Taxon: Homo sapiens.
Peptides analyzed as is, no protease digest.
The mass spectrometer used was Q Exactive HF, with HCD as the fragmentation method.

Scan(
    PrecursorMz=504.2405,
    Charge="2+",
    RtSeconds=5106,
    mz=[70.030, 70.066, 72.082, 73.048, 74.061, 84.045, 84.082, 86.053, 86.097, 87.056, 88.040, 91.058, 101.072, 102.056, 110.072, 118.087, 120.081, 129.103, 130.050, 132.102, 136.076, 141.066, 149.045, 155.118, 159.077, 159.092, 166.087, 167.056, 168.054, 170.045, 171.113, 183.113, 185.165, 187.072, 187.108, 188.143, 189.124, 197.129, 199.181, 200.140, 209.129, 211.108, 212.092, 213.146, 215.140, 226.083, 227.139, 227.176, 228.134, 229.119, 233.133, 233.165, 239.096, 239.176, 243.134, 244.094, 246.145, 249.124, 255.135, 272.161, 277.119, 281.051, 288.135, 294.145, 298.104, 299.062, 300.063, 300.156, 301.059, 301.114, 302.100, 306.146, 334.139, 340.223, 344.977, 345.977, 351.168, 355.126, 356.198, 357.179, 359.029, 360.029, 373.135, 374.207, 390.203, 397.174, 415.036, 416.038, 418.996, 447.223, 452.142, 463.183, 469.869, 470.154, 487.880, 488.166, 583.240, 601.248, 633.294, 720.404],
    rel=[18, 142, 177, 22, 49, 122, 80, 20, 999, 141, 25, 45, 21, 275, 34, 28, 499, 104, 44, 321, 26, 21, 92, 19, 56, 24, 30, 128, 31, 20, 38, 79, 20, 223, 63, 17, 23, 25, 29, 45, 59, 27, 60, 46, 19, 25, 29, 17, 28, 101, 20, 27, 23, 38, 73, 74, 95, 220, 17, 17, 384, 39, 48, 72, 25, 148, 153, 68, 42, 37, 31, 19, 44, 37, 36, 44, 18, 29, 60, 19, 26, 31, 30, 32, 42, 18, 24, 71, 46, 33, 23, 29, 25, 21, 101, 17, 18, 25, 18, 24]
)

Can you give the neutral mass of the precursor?
(m/z − 1.00728) × 2 = 1006.466 Da.

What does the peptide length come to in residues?
Its length is 9 residues.

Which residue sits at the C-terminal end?
It is leucine or isoleucine (L/I).

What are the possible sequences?
FEIGEGENL (prob. 99%)

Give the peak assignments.
84.05: Imm-E-H2O
86.10: Imm-L/I
87.06: Imm-N
102.06: Imm-E
120.08: Imm-F
132.10: y1
226.08: internal-GEG-H2O
228.13: y2-H2O
229.12: y2-NH3
244.09: internal-GEG
246.15: y2
249.12: a2
277.12: b2
300.16: internal-EIG
301.11: internal-GEN
357.18: y3-H2O
373.14: internal-GEGE
390.20: b3
447.22: b4
601.25: y6-NH3
633.29: b6

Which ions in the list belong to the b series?
b2, b3, b4 and b6.

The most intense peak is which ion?
m/z 86.097 = Imm-L/I; the immonium ion of leucine or isoleucine.

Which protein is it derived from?
Peptidyl-prolyl cis-trans isomerase FKBP4 (FKBP4, Q02790), residues 190 to 198.

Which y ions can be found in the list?
y1 and y2.